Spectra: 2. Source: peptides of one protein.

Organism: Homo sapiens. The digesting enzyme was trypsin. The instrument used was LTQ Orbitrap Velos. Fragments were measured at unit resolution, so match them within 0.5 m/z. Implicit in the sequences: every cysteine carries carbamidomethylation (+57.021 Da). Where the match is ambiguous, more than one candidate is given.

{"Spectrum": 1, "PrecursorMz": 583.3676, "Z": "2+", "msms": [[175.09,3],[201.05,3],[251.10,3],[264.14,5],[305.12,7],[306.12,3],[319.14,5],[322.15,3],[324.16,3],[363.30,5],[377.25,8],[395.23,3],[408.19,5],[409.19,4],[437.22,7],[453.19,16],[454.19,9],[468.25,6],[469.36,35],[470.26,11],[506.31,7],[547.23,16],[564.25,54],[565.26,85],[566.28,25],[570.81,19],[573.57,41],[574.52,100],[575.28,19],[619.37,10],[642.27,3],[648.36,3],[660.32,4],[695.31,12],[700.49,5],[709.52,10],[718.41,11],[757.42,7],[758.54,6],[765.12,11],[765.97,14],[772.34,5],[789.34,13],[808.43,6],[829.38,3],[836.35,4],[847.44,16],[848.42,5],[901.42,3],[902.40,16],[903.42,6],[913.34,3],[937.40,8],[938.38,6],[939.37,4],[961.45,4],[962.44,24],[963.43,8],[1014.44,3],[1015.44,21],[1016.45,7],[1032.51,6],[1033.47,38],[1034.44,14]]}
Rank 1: K(+4)ADEVLEILK(+4) (near certain, 99%)
Peaks accounted for: y2+ at 264.14, b3+ at 319.14, y3+ at 377.25, y4+ at 506.31, b5+ at 547.23, precursor-H2O++ at 574.52, y5+ at 619.37, b6-H2O+ at 642.27, b6+ at 660.32, y6-H2O+ at 700.49, y6+ at 718.41, b7-NH3+ at 772.34, b7+ at 789.34, y7-H2O+ at 829.38, y7+ at 847.44, y7+ isotope at 848.42, b8+ at 902.40, b8+ isotope at 903.42, y8+ at 962.44, y8+ isotope at 963.43, b9+ at 1015.44, y9+ at 1033.47, y9+ isotope at 1034.44

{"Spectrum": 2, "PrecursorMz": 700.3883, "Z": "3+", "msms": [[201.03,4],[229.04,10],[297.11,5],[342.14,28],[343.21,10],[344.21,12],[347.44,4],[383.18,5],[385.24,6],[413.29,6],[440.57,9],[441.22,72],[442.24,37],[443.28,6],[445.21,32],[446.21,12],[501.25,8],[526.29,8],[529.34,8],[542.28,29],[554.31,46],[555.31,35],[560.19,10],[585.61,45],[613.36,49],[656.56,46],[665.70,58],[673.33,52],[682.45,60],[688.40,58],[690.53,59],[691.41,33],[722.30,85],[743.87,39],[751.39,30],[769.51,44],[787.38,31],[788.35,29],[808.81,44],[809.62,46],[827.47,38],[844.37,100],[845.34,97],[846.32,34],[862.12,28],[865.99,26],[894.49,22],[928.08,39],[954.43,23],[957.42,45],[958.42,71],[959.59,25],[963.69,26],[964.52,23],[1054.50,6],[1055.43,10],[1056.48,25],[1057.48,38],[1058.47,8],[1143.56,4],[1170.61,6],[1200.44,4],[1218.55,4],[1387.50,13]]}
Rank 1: LIGLSATLPNYEDVATFLR(+6) (near certain, 99%)
Peaks accounted for: b8++ at 385.24, y3+ at 441.22, y4+ at 542.28, y9++ at 560.19, y5+ at 613.36, y11++ at 665.70, y12++ at 722.30, b14++ at 743.87, b8-H2O+ at 751.39, b8+ at 769.51, y14++ at 808.81, y7+ at 827.47, b17-H2O++ at 894.49, b11+ at 1143.56

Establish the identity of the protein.
U5 small nuclear ribonucleoprotein 200 kDa helicase (SNRNP200, O75643).